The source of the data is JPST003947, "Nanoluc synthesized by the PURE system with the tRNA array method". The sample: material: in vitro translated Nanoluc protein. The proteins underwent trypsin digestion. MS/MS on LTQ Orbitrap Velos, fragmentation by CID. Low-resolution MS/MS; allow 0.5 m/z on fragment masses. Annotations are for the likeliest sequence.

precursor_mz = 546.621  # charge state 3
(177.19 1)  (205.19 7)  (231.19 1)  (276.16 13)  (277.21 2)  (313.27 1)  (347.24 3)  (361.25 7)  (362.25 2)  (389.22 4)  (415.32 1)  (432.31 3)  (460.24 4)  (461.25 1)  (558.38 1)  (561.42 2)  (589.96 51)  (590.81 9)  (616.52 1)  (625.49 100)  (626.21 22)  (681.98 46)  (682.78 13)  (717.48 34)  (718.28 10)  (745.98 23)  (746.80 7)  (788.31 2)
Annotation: 558.38 is y5 | 561.42 is y10++ | 589.96 is y11++ +G | 625.49 is y12++ +A | 681.98 is y13++ +I | 717.48 is y14++ +A | 745.98 is y15++ +G | 205.19 is b2 +FG | 276.16 is b3 +A | 389.22 is b4 +I | 460.24 is b5 +A | 361.25 is a4 | 432.31 is a5 | 461.25 is b5 M+1
Top hit: FGAIAGCMVTEGVVKR - 0.99
Elemental formula: C71H120N20O20S2
Calculated monoisotopic mass: 1636.8429 Da
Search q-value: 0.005
Measured neutral mass: 1636.841 Da